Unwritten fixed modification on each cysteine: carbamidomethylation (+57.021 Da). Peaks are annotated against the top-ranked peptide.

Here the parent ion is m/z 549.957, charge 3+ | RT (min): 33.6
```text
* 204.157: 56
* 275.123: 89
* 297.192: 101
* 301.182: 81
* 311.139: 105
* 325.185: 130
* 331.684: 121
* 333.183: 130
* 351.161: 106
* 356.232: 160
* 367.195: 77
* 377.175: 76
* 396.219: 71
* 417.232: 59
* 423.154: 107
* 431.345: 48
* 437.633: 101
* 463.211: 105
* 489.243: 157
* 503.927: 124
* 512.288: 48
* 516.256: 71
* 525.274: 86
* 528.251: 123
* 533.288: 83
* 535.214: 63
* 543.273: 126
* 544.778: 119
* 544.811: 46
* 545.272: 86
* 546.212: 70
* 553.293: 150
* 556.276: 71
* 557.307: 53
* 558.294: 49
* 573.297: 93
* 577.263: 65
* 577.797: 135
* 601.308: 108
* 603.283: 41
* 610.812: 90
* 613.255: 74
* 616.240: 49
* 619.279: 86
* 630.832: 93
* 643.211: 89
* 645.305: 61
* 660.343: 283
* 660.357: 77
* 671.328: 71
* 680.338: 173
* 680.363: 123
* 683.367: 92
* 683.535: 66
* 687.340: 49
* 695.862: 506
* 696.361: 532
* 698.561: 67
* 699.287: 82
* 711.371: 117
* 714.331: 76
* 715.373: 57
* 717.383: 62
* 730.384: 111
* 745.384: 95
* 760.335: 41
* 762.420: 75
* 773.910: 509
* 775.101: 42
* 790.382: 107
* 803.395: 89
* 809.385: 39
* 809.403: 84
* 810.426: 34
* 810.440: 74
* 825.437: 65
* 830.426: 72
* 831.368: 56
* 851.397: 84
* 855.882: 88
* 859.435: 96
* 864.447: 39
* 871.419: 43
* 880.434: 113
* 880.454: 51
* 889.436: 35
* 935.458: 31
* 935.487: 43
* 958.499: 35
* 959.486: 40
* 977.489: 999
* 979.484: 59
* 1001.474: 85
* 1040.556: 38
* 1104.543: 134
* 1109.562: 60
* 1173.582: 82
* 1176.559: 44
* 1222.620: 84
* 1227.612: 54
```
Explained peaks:
mz,ion
297.192,int. KPA
331.684,y6-H2O++
333.183,y3
489.243,y9++
525.274,b6-H2O
533.288,y5
543.273,b6
544.778,y10-NH3++
553.293,y10++
558.294,b11++
610.812,y11++
660.343,y12++
680.363,y6
687.340,y13-NH3++
695.862,y13++
696.361,y13++ M+1
773.910,y15++
809.403,y7
880.434,y8
959.486,y9-H2O
977.489,y9
Peptide call: TGVAVN(+0.98)KPAEFTVDAK (prob. 99%)
PTMs: deamidation on N6
Calculated monoisotopic mass: 1646.8516 Da
Cleavages seen: 11 of 15
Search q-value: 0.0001
Protein: Filamin-A (FLNA, P21333)
Organism: Homo sapiens
Measured neutral mass: 1646.849 Da

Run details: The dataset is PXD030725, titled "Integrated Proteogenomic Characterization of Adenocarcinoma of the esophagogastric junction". The biological material was derived from Homo sapiens. Sample details: material: esophagogastric junction tissue. Peptides were generated by digestion with trypsin. The instrument used was autoflex.